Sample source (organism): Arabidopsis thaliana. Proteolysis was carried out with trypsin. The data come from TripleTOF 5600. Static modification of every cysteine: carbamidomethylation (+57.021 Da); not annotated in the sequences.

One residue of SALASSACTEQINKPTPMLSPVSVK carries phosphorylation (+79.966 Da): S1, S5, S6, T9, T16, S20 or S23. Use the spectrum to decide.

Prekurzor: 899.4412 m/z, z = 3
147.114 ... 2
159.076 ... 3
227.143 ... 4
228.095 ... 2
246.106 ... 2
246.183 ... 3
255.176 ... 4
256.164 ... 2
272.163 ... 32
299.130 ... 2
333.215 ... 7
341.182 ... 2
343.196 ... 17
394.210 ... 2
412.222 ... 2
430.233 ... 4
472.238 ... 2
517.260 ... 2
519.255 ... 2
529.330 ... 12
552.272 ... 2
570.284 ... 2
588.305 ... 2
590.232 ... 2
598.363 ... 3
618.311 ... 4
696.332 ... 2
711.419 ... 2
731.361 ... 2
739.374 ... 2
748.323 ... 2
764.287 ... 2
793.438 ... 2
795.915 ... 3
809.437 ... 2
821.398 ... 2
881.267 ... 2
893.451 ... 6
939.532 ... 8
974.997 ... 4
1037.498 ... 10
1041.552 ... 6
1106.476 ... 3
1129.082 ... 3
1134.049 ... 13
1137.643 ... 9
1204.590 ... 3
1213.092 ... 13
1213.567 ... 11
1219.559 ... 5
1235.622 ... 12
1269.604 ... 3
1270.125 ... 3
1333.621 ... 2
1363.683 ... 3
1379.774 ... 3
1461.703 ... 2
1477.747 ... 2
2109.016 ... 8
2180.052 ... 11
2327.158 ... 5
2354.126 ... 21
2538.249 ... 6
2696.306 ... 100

The observation of y3 at 333.215 and y5 at 529.330 is consistent with S20 and inconsistent with S23. y9(2+) at 519.255, y6 at 696.332 and y9 at 1037.498 can be matched with the modification on S20, but not with it on T16. The site that agrees with y9 at 1037.498, b12 at 1219.559 and y11 at 1235.622 is S20 and not T9. Site: S20. Peptide: SALASSACTEQINKPTPMLS[Phospho]PVSVK.

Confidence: confident
Peak annotations: y1 at 147.114 | b2 at 159.076 | y2 at 246.183 | y5-H2O(2+) at 256.164 | b3 at 272.163 | y3 at 333.215 | b4 at 343.196 | b5-H2O at 412.222 | b5 at 430.233 | int. TEQI at 472.238 | b6 at 517.260 | y9(2+) at 519.255 | y5 at 529.330 | b7-H2O at 570.284 | b7 at 588.305 | y6-H3PO4 at 598.363 | y11(2+) at 618.311 | y6 at 696.332 | b14(2+) at 731.361 | y13(2+) at 739.374 | b8 at 748.323 | y14(2+) at 795.915 | b16-H2O(2+) at 821.398 | p-H2O(3+) at 893.451 | y9-H3PO4 at 939.532 | y17(2+) at 974.997 | y9 at 1037.498 | y19-H3PO4(2+) at 1041.552 | b11 at 1106.476 | y20(2+) at 1134.049 | y11-H3PO4 at 1137.643 | y22(2+) at 1213.092 | b12 at 1219.559 | y11 at 1235.622 | y23(2+) at 1269.604 | b13 at 1333.621 | y12 at 1363.683 | y13-H3PO4 at 1379.774 | b14 at 1461.703 | y13 at 1477.747 | y18 at 2109.016 | y19 at 2180.052 | y22-H3PO4 at 2327.158 | y21 at 2354.126 | y23 at 2538.249 | p at 2696.306